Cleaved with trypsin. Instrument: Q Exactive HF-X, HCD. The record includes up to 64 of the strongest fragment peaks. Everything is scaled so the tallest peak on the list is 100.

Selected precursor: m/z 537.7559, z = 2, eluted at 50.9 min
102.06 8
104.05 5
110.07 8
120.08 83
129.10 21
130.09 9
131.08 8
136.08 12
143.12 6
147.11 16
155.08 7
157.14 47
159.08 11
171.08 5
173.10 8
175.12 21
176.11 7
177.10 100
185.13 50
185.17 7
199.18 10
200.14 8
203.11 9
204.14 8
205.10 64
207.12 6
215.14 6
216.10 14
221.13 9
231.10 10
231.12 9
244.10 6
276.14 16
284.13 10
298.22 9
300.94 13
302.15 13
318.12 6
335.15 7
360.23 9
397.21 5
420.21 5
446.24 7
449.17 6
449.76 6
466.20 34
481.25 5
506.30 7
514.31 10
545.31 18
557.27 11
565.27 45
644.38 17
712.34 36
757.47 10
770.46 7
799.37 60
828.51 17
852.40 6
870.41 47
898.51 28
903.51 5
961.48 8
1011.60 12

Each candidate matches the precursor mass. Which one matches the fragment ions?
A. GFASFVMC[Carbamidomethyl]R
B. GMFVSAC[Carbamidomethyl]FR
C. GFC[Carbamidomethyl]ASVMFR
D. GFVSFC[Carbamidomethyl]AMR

Pick A, GFASFVMC[Carbamidomethyl]R.

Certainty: 0.99
Annotation: immonium M 104.05 | immonium F 120.08 | internal AS-CO 131.08 | internal AS 159.08 | y1 175.12 | a2 177.10 | b2 205.10 | internal VM 231.12 | b3 276.14 | y2 335.15 | y3-NH3 449.17 | y3 466.20 | y4 565.27 | y5 712.34 | y6 799.37 | y7-H2O 852.40 | y7 870.41